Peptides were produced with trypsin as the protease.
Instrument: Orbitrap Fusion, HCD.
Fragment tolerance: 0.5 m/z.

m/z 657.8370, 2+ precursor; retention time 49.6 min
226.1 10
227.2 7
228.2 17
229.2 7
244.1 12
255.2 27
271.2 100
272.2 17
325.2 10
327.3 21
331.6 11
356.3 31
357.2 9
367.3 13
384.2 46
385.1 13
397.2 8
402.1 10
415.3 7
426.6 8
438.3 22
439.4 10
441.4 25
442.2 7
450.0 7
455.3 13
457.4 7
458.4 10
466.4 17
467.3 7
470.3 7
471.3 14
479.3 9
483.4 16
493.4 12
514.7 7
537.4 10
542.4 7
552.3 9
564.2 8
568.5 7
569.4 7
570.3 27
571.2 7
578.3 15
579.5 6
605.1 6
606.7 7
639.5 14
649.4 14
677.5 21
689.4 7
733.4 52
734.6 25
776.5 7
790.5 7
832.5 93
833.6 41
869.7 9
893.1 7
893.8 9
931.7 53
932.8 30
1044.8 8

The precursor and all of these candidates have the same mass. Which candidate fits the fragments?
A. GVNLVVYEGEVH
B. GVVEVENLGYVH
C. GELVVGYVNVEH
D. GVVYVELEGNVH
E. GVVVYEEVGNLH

(A)
The b and y ion matches total 13 for A, 3 for B, 3 for C, 3 for D and 3 for E.

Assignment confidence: 99%
Assigned peaks:
255.2,y2
441.4,y4
570.3,y5
733.4,y6
832.5,y7
931.7,y8
1044.8,y9
271.2,b3
483.4,b5
552.3,y5-18
356.3,a4
455.3,a5
367.3,b4-17 or y6^2
384.2,y3 or b4
466.4,b5-17 or y8^2
442.2,y4 13C
571.2,y5 13C
734.6,y6 13C
833.6,y7 13C
932.8,y8 13C